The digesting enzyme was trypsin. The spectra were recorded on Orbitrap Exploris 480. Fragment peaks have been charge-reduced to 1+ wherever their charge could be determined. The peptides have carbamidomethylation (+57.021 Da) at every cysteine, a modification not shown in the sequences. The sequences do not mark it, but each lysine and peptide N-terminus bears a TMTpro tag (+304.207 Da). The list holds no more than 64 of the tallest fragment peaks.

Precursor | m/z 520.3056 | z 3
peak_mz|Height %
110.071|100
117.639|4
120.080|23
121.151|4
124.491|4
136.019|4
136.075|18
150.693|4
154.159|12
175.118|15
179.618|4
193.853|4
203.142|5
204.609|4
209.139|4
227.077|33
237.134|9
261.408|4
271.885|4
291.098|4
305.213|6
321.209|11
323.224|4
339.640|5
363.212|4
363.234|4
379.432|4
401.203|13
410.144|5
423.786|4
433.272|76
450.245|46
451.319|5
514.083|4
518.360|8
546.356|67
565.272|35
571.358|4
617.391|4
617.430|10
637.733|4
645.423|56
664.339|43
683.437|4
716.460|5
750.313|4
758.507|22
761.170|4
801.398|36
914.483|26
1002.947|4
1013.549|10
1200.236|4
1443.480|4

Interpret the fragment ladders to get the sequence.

The neutral mass of the precursor (m/z 520.3056, 3+) is 1557.895 Da.

Stepping through the y ions from the C-terminus, beginning from water plus a proton (19.018):
y1 175.118: +156.100 = R
y3 450.245: +275.127 = maybe F + Q; order not shown
y4 565.272: +115.027 = D
y5 664.339: +99.067 = V
y6 801.398: +137.059 = H
y7 914.483: +113.085 = L/I
y8 1013.549: +99.066 = V
Spacing between the final y ion and MH+: 545.35 = maybe L/I + Q, after taking off the terminal +304.21; order not shown

Take a proton (1.007) as the start and read the b series from the N-terminus:
b1 433.272: +432.265 = Q with the terminal +304.21
b2 546.356: +113.084 = L/I
b3 645.423: +99.067 = V
b4 758.507: +113.084 = L/I

That gives QLVLHVD[275.127]R; these steps do not settle the rest. L stands for leucine or isoleucine, which have the same mass.

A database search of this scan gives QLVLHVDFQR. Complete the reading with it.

275.127 = FQ (calculated 275.127)
Calculated mass 1557.895 Da; observed 1557.895 Da.

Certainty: 99%
Interpreted peaks: Imm-H = 110.071, Imm-F = 120.080, y1 = 175.118, int. HV-CO = 209.139, int. HV = 237.134, tag ion = 305.213, y6++ = 401.203, b1 = 433.272, y3 = 450.245, a2 = 518.360, b2 = 546.356, y4 = 565.272, a3 = 617.430, b3 = 645.423, y5 = 664.339, b4 = 758.507, y6 = 801.398, y7 = 914.483, y8 = 1013.549